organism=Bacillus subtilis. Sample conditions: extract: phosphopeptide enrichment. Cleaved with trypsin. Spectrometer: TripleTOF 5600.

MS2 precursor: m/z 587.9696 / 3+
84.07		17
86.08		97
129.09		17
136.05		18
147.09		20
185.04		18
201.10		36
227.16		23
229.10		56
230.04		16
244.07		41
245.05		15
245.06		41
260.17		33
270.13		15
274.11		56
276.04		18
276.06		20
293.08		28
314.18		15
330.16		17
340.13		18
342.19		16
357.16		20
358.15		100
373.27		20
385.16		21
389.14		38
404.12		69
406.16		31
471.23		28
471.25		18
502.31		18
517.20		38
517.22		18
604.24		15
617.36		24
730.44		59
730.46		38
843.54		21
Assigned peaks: 389.14 b3; 517.20 b4; 373.27 y3; 502.31 y4
Best match: IC(+57.02)DQISDSILDEILK
Confidence: 90%
Lower-ranked matches: none found
Modified residues: carbamidomethylation on C2 | Formula: C75H128N18O28S | Calculated mass: 1760.8866 Da | Error: +0.2 ppm | Cleavages seen: 4 of 14 | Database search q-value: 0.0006 | From protein: S-adenosylmethionine synthase (metK, P54419) | Position in protein: 21-35 | Taxon: Bacillus subtilis | Measured neutral mass: 1760.887 Da | Order not fixed by the main ion series: I1-D3, I5-D11, I13-K15